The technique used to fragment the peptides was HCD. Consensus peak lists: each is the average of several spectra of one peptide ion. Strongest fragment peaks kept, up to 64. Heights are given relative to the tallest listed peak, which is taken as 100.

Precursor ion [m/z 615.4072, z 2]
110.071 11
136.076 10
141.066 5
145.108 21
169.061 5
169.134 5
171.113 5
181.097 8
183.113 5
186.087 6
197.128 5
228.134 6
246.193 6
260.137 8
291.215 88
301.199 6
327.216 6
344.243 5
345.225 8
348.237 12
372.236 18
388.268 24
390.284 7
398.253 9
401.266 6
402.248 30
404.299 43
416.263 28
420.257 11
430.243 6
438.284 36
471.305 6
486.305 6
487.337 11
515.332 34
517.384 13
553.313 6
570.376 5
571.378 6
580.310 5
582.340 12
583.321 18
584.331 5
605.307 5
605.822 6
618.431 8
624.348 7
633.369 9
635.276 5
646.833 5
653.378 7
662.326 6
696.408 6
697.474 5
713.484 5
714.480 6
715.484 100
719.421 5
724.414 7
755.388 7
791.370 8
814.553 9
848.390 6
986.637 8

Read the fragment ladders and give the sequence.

Taking the precursor at m/z 615.4072 with its charge of 2+, we get a neutral mass of 1228.800 Da.

Start at 19.018 (water plus a proton) and follow the y series from the C-terminus:
y1 291.215: +272.197 = K(+144.10)
y2 404.299: +113.084 = L/I
y3 517.384: +113.085 = L/I
y4 618.431: +101.047 = T
y5 715.484: +97.053 = P
y6 814.553: +99.069 = V
y8 986.637: +172.084 = a gap (could be A + T, in either order)
Spacing between the final y ion and MH+: 243.17 = V with the terminal +144.10

b series | from N-terminus | start H+ (1.007):
b2 345.225: +344.218 = a gap (could be L/I + S, or T + V, after taking off the terminal +144.10, in either order)
b3 416.263: +71.038 = A
b4 515.332: +99.069 = V

The complement of y 986.637 lies 101.05 from b 345.225: T

(+144.10)-VTAVPTLLK(+144.10) matches; calculated mass 1228.800 Da. The ladders do not distinguish L from I.

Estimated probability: 99%
Peak assignments: 715.48: y5; 291.22: y1; 404.30: y2; 515.33: b4; 416.26: b3; 388.27: a3; 145.11: whole tag; 517.38: y3; 487.34: a4; 814.55: y6; 398.25: b3-H2O; 986.64: y8; 618.43: y4; 345.23: b2; 327.22: b2-H2O; 169.13: internal-VP-CO; 197.13: internal-VP; 697.47: y5-H2O; 171.11: internal-AV